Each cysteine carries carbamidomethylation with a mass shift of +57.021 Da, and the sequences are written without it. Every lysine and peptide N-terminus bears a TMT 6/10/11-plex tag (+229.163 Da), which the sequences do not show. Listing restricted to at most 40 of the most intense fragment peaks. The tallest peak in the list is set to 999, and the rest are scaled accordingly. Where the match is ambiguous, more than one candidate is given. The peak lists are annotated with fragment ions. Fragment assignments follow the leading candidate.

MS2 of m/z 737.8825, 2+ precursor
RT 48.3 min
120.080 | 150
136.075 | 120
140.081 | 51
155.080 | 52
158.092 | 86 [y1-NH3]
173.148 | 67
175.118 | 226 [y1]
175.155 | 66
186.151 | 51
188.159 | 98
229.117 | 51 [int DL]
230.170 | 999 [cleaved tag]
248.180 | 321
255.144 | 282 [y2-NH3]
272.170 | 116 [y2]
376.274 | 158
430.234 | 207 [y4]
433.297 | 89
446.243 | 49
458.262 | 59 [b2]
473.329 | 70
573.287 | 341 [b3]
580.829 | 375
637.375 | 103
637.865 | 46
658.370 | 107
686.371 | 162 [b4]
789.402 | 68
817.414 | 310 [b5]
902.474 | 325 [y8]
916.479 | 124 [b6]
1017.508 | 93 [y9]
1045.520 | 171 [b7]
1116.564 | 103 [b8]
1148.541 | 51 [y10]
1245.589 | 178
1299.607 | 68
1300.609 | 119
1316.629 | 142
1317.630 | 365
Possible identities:
1. PMDLMVEASPR | 99%
Mods: only the fixed ones
Share of listed intensity explained: 56%
Bond coverage: 10 of 10
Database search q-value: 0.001
Order not fixed by the main ion series: none

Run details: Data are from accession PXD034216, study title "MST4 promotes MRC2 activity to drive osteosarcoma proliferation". Derived from Homo sapiens. Sample conditions: strain: SaOS-2; material: osteosarcoma cells; tmt mix: MST4 overexpression and empty vector control, three replicates each. The enzyme used for digestion was trypsin. Mass spectrometer: Orbitrap Fusion. Fragmentation method: HCD.